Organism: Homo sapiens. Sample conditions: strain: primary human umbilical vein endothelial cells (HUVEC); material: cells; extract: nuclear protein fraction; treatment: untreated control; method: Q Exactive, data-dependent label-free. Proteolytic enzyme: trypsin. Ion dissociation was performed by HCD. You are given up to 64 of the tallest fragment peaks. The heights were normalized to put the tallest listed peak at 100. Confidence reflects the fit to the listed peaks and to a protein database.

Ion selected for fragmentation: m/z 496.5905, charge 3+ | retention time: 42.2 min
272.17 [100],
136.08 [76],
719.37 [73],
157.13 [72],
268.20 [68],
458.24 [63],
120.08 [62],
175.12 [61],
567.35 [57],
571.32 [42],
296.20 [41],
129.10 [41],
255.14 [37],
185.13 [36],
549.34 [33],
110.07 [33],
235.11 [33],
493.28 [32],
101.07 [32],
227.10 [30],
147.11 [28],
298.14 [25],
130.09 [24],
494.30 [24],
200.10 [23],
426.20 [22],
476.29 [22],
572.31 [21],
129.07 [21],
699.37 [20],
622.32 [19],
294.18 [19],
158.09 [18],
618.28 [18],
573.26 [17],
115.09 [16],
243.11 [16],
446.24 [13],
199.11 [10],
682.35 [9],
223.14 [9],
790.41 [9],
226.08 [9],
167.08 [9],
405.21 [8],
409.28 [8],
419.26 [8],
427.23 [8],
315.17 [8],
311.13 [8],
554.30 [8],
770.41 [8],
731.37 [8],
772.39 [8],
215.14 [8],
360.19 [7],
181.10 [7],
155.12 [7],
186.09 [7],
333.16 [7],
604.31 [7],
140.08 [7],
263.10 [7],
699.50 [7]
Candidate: ALNQYQAQLGEPR, confident
PTMs: none | Molecular formula: C64H102N20O21 | Calculated monoisotopic mass: 1486.7528 Da | Error: -2.1 ppm | Intensity explained: 38% | Cleavages seen: 8 of 12 | Protein match: Prolyl 3-hydroxylase 3 (P3H3, Q8IVL6) | Protein positions: 355-367 | Species: Homo sapiens | Observed mass: 1486.750 Da
Ions assigned:
y2	272.17
imm Y	136.08
a2	157.13
y4	458.24
y1	175.12
y5	571.32
y2-NH3	255.14
b2	185.13
imm Q	101.07
y6	699.37
y1-NH3	158.09
b5-NH3	573.26
y6-NH3	682.35
b4	427.23
y5-NH3	554.30
y7	770.41